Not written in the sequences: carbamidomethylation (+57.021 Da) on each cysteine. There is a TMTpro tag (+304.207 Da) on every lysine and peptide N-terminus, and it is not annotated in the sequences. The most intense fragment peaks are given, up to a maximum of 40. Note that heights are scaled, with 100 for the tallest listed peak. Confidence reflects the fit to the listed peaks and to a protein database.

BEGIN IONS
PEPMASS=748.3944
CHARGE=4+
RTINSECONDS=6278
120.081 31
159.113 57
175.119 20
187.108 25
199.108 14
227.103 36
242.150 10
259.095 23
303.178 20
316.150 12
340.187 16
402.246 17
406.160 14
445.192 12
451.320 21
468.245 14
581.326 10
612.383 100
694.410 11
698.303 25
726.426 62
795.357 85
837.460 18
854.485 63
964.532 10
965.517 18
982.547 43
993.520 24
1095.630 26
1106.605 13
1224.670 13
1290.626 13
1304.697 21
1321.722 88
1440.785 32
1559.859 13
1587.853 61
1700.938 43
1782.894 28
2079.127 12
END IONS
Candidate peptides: no peptide assigned
Observed mass: 2989.548 Da

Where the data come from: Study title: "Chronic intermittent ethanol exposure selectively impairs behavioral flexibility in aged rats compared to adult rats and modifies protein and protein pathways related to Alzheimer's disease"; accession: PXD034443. Taxonomy: Rattus norvegicus. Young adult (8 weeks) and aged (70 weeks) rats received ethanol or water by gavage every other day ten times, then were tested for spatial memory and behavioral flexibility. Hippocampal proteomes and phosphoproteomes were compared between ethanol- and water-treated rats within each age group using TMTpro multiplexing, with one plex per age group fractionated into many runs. The sample: material: hippocampus; time: aged (70 weeks old at start); tmt mix: ethanol gavage and water gavage rats; fraction: 1. Proteins were digested with trypsin. Tandem mass spectra were obtained on Q Exactive HF.